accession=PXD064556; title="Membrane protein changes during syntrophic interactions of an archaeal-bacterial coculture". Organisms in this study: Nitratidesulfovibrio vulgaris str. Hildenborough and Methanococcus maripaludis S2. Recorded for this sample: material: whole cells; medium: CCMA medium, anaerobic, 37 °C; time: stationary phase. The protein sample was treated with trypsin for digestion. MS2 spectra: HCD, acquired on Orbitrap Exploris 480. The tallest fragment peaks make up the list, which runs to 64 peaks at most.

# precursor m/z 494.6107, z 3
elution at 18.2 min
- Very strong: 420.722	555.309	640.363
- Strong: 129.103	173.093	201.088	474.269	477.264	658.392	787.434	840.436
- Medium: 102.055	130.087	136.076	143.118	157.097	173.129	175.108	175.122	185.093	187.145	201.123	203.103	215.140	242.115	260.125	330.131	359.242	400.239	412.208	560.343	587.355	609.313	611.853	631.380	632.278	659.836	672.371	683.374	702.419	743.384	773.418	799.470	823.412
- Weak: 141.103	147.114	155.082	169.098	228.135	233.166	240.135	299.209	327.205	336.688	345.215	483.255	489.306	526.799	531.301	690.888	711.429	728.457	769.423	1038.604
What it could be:
  TTGIGVLPPDEARR [confident, 99%]
Mods: none
Protein match: Carbon monoxide-induced hydrogenase CooH, putative (DVU_2291, Q729Q8)
Residues: 203-216
Organism: Nitratidesulfovibrio vulgaris
Order not shown by the fragments: P9-D10, E11-R13
Peak annotations: y10++ at 555.309; y12++ at 640.363; y7++ at 420.722; y8++ at 477.264; y7+ at 840.436; b3-H2O+ at 242.115; b2+ at 203.103; a2+ at 175.108; y1+ at 175.122; y7-NH3+ at 823.412; y11++ at 611.853; y7-NH3++ at 412.208; imm. E at 102.055; y6+ at 743.384; b3+ at 260.125; b2-H2O+ at 185.093; y9++ at 526.799; int GIGV at 327.205; y13++ at 690.888; y4+ at 531.301; int GIG at 228.135
Apparently also in the isolation window: AEEAIDAIR (2+, m/z 494.26): b2+ at 201.088; b3+ at 330.131; y3+ at 359.242; y4+ at 474.269; y5+ at 587.355; y6+ at 658.392; y7+ at 787.434